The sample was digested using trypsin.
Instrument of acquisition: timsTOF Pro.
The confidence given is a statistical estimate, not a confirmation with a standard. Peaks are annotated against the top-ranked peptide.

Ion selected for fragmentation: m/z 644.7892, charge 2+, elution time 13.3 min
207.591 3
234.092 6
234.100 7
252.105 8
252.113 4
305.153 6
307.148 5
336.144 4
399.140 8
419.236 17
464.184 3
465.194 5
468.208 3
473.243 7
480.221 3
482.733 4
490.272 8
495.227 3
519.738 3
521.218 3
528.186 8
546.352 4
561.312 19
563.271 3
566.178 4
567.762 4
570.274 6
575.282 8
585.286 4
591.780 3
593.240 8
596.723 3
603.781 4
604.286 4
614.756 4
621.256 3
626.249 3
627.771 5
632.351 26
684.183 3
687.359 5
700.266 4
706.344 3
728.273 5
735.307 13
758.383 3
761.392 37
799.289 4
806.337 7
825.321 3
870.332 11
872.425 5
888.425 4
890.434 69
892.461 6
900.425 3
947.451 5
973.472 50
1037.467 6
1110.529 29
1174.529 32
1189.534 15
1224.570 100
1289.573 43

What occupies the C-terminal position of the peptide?
Arginine (R)

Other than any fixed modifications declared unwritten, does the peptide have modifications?
Modified: yes (oxidation on M4).

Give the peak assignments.
| m/z | ion |
|---|---|
| 234.10 | b3-H2O |
| 252.11 | b3 |
| 399.14 | b4 |
| 419.24 | y3 |
| 464.18 | b5-CH4SO |
| 473.24 | y4-NH3 |
| 490.27 | y4 |
| 528.19 | b5 |
| 561.31 | y5 |
| 632.35 | y6 |
| 700.27 | a7 |
| 728.27 | b7 |
| 735.31 | b8-CH4SO |
| 761.39 | y7 |
| 799.29 | b8 |
| 806.34 | b9-CH4SO |
| 870.33 | b9 |
| 872.43 | y8-H2O |
| 890.43 | y8 |
| 973.47 | y9-CH4SO |
| 1037.47 | y9 |
| 1110.53 | y10-CH4SO |
| 1174.53 | y10 |

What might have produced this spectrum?
GGHM[Oxidation]EEAAAPFR (prob. 99%)

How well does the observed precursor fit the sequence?
Calc. m/z 644.7906, error -2.2 ppm.